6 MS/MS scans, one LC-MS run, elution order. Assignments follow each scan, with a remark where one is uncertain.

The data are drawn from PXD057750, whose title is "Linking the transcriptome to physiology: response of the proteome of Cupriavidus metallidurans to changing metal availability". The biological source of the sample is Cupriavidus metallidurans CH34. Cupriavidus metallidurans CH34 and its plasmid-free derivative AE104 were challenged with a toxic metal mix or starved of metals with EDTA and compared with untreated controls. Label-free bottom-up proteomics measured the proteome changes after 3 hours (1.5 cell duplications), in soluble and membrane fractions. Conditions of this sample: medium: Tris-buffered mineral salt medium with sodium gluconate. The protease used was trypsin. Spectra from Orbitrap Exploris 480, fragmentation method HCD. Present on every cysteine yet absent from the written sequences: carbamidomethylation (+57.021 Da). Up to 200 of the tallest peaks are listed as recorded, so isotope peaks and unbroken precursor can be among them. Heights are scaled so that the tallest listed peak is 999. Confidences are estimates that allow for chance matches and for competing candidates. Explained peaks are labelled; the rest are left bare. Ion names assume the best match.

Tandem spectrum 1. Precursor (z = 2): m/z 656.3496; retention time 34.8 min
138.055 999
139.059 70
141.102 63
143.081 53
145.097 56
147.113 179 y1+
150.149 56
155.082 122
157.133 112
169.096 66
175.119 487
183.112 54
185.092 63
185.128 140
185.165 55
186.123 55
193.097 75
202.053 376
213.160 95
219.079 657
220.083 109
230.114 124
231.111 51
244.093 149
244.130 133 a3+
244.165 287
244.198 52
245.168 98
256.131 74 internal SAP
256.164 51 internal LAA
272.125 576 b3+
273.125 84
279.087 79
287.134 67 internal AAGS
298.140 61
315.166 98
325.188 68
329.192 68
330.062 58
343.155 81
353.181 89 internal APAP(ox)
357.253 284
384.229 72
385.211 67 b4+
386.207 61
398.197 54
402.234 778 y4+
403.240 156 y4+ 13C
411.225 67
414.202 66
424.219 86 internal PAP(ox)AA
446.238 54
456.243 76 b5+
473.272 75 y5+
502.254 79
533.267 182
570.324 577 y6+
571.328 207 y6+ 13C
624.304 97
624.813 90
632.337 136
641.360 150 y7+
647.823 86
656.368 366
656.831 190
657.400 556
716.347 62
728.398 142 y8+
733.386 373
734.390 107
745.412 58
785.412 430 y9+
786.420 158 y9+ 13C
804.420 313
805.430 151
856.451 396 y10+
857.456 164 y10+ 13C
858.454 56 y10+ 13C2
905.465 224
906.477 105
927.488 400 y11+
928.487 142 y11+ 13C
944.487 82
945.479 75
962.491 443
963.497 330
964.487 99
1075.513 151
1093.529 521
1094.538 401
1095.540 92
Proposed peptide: GDVLAAGSAPAP(ox)AAK [more likely than not, 70%]; or other [less likely, 30%]

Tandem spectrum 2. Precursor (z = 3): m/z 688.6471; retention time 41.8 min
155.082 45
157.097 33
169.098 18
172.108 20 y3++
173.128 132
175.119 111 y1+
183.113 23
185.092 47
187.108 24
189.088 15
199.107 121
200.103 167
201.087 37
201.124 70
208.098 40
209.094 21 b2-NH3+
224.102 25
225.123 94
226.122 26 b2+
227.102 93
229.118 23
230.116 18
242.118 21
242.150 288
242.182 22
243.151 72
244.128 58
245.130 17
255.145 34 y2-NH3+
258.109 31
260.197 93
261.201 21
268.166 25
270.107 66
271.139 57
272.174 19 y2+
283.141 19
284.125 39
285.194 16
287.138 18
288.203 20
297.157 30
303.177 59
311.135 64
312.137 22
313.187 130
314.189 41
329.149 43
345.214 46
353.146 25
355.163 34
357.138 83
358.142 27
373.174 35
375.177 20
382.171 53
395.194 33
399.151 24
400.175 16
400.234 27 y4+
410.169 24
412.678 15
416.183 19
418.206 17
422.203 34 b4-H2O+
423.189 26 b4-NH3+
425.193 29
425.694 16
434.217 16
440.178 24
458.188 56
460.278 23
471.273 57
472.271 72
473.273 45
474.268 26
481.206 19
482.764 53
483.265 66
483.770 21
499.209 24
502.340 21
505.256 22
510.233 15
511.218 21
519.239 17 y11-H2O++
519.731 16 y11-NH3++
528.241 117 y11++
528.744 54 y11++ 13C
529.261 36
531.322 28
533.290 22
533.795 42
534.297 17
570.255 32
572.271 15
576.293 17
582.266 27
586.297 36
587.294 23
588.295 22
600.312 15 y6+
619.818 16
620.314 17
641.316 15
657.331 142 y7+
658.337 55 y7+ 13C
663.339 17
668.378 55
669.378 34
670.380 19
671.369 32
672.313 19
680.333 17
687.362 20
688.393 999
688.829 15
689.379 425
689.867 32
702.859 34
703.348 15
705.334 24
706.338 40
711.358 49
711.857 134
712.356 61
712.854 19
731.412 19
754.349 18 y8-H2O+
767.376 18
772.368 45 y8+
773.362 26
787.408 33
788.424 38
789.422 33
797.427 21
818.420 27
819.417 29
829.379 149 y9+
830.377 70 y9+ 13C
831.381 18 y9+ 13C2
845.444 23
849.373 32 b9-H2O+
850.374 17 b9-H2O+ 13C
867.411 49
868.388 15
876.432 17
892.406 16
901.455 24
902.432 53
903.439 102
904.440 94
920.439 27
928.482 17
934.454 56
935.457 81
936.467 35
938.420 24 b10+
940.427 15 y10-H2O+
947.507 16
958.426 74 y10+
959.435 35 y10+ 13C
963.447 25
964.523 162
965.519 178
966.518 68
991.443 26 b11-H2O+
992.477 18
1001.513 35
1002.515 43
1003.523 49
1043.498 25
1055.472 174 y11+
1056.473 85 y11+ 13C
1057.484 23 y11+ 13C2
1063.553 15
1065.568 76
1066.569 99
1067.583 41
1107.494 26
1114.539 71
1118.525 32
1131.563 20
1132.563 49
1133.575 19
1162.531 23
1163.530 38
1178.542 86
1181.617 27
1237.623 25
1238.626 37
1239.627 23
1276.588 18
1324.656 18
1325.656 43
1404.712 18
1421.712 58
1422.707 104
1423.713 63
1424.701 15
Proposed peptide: QPDVPGDTGAAPEGN(deam)GAEGAPR [highly likely, 90%]
Mods: deamidation on N15

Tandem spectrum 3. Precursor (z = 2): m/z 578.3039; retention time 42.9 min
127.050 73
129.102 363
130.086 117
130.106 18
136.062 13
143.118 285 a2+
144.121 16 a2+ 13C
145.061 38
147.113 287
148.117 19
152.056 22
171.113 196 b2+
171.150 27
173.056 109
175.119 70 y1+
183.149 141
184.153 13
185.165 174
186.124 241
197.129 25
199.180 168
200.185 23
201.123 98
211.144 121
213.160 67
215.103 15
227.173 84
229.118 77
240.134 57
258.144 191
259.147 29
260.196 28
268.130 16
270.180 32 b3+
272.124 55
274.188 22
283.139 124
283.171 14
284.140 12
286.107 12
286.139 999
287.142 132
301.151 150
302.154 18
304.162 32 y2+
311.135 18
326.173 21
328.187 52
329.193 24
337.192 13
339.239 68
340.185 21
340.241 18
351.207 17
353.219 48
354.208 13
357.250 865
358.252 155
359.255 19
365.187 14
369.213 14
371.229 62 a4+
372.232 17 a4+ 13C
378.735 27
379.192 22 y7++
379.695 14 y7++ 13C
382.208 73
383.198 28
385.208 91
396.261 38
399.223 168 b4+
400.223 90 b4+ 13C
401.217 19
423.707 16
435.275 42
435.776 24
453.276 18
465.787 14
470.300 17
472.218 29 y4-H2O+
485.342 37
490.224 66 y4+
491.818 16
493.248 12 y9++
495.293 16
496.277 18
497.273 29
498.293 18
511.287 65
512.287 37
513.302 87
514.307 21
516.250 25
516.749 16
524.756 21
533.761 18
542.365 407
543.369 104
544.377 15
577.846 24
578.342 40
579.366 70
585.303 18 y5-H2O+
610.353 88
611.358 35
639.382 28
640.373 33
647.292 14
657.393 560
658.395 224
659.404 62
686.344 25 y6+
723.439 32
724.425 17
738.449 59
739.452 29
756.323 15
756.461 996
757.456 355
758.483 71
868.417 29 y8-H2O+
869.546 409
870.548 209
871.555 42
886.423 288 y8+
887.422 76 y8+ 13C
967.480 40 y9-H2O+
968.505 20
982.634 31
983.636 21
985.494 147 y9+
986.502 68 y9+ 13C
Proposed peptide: AVVEAT(-h2o)LGEER [less likely, 35%]; or other [more likely than not, 65%]

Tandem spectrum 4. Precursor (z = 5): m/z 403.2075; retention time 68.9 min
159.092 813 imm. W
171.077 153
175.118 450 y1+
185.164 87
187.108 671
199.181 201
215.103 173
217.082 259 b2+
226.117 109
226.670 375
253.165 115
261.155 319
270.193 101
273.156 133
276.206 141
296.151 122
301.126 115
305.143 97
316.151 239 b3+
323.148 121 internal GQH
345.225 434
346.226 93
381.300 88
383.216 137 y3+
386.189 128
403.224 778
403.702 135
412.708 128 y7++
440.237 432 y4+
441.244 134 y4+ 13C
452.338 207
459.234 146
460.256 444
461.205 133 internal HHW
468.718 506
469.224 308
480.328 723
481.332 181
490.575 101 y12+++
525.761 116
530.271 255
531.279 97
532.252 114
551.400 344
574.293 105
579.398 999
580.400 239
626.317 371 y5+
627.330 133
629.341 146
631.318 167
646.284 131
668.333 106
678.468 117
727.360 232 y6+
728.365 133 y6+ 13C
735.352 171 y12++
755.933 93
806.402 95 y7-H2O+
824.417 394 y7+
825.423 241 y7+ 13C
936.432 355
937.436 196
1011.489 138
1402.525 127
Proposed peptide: TDVLIGQHHWPTWGHAR isolated at M+1 [almost certain, 99%]
Mods: none

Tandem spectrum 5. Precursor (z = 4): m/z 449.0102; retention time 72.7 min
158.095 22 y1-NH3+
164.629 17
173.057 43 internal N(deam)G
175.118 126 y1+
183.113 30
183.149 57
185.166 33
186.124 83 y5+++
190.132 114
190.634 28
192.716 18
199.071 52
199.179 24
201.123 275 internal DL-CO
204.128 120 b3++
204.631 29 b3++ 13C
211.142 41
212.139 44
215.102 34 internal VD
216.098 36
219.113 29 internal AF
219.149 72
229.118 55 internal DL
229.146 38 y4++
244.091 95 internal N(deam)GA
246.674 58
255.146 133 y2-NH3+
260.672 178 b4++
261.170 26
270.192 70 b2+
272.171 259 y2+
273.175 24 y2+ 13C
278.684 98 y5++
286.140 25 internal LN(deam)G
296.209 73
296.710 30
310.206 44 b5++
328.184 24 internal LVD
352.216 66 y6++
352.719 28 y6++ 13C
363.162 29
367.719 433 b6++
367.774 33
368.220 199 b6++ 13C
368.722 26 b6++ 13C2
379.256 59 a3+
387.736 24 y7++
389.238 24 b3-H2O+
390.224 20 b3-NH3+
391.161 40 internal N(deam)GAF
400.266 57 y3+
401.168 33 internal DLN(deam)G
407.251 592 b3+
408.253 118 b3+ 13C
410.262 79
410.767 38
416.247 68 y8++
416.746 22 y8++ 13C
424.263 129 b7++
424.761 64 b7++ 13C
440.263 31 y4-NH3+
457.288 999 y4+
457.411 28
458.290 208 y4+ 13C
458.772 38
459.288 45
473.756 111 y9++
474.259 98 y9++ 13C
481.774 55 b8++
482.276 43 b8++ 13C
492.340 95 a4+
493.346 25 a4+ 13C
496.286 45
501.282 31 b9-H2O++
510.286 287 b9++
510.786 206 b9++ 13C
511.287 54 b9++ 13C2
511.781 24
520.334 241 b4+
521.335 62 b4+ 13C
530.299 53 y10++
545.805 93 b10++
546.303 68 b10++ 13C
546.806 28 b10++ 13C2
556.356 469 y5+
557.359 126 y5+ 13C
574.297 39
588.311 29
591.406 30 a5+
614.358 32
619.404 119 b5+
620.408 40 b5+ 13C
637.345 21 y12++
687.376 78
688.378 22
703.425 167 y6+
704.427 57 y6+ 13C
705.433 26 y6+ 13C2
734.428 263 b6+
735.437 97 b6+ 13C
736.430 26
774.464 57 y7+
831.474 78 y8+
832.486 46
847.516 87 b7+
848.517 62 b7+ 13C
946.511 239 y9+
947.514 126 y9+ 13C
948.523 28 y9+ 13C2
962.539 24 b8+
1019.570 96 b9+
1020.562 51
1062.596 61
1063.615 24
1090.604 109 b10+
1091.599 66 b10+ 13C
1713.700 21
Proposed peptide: RLHLVDLN(deam)GAFVGKPR [almost certain, 99%]
Mods: deamidation on N8

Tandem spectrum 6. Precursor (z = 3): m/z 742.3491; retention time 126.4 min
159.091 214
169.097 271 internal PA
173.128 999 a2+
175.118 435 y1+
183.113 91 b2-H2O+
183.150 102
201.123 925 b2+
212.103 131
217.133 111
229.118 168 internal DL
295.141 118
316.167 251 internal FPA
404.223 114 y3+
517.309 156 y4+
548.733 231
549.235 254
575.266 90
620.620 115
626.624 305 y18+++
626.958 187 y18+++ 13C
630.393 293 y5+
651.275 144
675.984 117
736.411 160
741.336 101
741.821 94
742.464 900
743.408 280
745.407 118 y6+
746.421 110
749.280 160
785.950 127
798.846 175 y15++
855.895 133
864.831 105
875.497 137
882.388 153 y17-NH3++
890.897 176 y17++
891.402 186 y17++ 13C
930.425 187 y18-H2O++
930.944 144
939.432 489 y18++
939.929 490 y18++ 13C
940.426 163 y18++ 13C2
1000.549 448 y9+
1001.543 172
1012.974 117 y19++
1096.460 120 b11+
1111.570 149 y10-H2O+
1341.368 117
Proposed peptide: SLFPAIDAAGDEPSADLLTQR with a calcium ion in place of two protons (+37.947 Da); the site is not settled [highly likely, 90%]